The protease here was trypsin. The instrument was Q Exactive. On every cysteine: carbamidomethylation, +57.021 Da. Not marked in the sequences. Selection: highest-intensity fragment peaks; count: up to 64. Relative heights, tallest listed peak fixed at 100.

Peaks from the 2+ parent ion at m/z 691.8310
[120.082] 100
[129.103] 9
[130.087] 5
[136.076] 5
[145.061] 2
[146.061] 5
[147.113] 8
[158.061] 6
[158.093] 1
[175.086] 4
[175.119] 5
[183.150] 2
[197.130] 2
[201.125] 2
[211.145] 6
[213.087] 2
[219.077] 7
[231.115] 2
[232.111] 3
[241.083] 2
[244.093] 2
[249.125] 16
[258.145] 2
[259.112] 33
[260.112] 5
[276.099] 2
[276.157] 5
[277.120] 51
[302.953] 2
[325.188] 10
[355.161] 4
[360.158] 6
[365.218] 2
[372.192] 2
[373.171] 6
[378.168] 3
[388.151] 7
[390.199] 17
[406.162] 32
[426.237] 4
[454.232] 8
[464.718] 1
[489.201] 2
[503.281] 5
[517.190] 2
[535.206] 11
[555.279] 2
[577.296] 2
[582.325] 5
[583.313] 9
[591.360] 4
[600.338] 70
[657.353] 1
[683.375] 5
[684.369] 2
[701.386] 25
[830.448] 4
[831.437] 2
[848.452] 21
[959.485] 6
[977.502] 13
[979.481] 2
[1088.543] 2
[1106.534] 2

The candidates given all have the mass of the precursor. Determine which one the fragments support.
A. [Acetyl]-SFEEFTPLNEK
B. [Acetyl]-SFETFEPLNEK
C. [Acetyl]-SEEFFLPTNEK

A, that is, [Acetyl]-SFEEFTPLNEK.

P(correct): 99%
Peak identities:
120.082 imm(F)
129.103 y1-H2O
130.087 y1-NH3
147.113 y1
183.150 PL-CO internal
211.145 PL internal
244.093 NE internal
249.125 a2
258.145 y2-H2O
259.112 b2-H2O
276.157 y2
277.120 b2
325.188 PLN internal
372.192 y3-H2O
373.171 y3-NH3
378.168 a3
388.151 b3-H2O
390.199 y3
406.162 b3
426.237 TPLN internal
454.232 PLNE internal
503.281 y4
517.190 b4-H2O
535.206 b4
582.325 y5-H2O
583.313 y5-NH3
600.338 y5
683.375 y6-H2O
684.369 y6-NH3
701.386 y6
830.448 y7-H2O
831.437 y7-NH3
848.452 y7
959.485 y8-H2O
977.502 y8
1088.543 y9-H2O
1106.534 y9